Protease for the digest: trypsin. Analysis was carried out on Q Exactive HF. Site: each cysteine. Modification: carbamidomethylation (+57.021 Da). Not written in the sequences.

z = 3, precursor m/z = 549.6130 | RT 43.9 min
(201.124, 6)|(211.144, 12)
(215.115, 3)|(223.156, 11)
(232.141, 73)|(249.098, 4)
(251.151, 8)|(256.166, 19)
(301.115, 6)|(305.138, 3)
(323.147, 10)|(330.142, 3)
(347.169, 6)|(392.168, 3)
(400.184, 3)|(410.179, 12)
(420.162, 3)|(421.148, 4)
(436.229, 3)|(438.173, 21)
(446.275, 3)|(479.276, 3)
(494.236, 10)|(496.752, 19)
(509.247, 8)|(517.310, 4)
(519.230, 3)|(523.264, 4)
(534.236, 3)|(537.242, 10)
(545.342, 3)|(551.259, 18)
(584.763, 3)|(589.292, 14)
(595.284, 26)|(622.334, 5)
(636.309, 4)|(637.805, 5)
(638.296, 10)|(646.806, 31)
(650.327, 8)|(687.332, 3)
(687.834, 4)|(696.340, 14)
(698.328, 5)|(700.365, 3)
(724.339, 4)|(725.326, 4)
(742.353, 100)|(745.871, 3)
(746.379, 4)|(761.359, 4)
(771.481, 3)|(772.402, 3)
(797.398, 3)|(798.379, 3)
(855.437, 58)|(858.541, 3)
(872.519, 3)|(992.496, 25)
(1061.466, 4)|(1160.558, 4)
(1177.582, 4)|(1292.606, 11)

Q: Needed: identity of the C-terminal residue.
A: It is arginine (R).

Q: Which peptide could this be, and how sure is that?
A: GVVVN[+0.9840]GQHIFTFDGR
Estimated confidence: 0.90

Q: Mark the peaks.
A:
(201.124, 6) none|(211.144, 12) none
(215.115, 3) y2-NH3|(223.156, 11) int. HI-CO
(232.141, 73) y2|(249.098, 4) none
(251.151, 8) int. HI|(256.166, 19) b3
(301.115, 6) int. N[+0.9840]GQ|(305.138, 3) none
(323.147, 10) int. GQH|(330.142, 3) y3-NH3
(347.169, 6) y3|(392.168, 3) none
(400.184, 3) int. VN[+0.9840]GQ|(410.179, 12) none
(420.162, 3) none|(421.148, 4) none
(436.229, 3) int. GQHI|(438.173, 21) int. N[+0.9840]GQH
(446.275, 3) none|(479.276, 3) none
(494.236, 10) y4|(496.752, 19) y8²⁺
(509.247, 8) none|(517.310, 4) none
(519.230, 3) none|(523.264, 4) none
(534.236, 3) none|(537.242, 10) none
(545.342, 3) none|(551.259, 18) none
(584.763, 3) none|(589.292, 14) y10²⁺
(595.284, 26) y5|(622.334, 5) none
(636.309, 4) none|(637.805, 5) y11-H2O²⁺
(638.296, 10) y11-NH3²⁺|(646.806, 31) y11²⁺
(650.327, 8) none|(687.332, 3) y12-H2O²⁺
(687.834, 4) y12-H2O²⁺ iso1|(696.340, 14) y12²⁺
(698.328, 5) none|(700.365, 3) none
(724.339, 4) y6-H2O|(725.326, 4) y6-NH3
(742.353, 100) y6|(745.871, 3) y13²⁺
(746.379, 4) y13²⁺ iso1|(761.359, 4) none
(771.481, 3) none|(772.402, 3) none
(797.398, 3) none|(798.379, 3) none
(855.437, 58) y7|(858.541, 3) none
(872.519, 3) none|(992.496, 25) y8
(1061.466, 4) none|(1160.558, 4) y10-NH3
(1177.582, 4) y10|(1292.606, 11) y11

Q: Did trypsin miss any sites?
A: No missed cleavages.

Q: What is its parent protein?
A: Apolipophorin (Q68YP1), residues 954 to 968.

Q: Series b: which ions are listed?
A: b3.